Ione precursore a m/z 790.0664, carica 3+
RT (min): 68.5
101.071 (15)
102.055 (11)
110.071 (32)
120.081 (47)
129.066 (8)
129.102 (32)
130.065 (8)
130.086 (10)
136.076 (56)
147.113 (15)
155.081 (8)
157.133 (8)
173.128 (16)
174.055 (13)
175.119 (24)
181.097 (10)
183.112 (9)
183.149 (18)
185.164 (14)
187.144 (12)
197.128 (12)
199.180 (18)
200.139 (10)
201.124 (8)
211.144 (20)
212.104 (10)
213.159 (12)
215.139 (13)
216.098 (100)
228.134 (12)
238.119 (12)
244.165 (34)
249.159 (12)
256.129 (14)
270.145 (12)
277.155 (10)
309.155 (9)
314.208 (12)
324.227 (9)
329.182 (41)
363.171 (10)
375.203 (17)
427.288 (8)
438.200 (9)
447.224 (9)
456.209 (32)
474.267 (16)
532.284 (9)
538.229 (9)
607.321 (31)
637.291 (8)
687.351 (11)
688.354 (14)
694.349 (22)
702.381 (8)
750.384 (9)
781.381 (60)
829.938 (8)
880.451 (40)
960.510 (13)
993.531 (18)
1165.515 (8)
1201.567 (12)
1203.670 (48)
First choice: TNLYW(diox)PGTAEPLLVSSPEHPK
Assignment confidence: highly likely
Modifications: dioxidation on W5
Mass error: +1.1 ppm
Explained intensity: 64%
Backbone bonds with an ion: 12 of 20
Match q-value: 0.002
Protein match: N-sulphoglucosamine sulphohydrolase (SGSH, P51688)
Measured neutral mass: 2367.177 Da
Peak identities:
imm E: 102.055
imm H: 110.071
y1-18: 129.102
y1-17: 130.086
imm Y: 136.076
y1: 147.113
internal PG: 155.081
internal PL-28: 183.149
internal LV-28: 185.164
internal NL-28: 200.139
internal PL: 211.144
internal LV: 213.159
b2: 216.098
internal NL: 228.134
internal PGT-18: 238.119
y2: 244.165
internal LY-28: 249.159
internal PGT: 256.129
internal LY: 277.155
internal PLL: 324.227
b3: 329.182
internal PGTAE: 456.209
y5: 607.321
y6: 694.349
y13(2+): 702.381
y7: 781.381
y16(2+): 829.938
y8: 880.451
y9: 993.531
b10: 1165.515
y11: 1203.670

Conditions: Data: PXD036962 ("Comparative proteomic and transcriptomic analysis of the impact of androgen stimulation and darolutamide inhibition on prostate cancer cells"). The sample was sourced from Homo sapiens. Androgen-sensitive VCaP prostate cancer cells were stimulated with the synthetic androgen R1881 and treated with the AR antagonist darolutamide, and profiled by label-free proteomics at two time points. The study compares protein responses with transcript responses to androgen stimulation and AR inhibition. The sample: strain: VCaP; material: prostate cancer cell line. Enzyme used for proteolysis: trypsin. How were the spectra acquired? On Q Exactive Plus, using HCD.